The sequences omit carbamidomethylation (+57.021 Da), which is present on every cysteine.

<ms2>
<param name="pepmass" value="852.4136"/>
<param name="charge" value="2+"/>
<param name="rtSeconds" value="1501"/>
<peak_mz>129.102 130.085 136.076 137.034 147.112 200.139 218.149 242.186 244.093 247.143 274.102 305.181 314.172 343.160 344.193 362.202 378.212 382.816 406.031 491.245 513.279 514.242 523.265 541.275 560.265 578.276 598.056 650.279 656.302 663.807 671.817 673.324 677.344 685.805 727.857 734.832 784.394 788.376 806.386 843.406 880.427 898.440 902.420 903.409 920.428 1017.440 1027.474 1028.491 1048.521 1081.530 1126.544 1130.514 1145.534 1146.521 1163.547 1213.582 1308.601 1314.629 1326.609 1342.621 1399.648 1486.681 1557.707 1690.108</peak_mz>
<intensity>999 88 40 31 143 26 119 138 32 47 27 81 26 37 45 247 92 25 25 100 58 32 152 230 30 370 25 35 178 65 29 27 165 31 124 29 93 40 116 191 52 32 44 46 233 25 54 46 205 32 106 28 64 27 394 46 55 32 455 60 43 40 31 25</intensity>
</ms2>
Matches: none found

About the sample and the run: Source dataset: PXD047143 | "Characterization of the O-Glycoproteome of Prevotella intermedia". organism=Prevotella intermedia ATCC 25611 = DSM 20706. Experimental condition: strain: ATCC 25611. Protease: trypsin. The mass spectrometer was Orbitrap Fusion Lumos.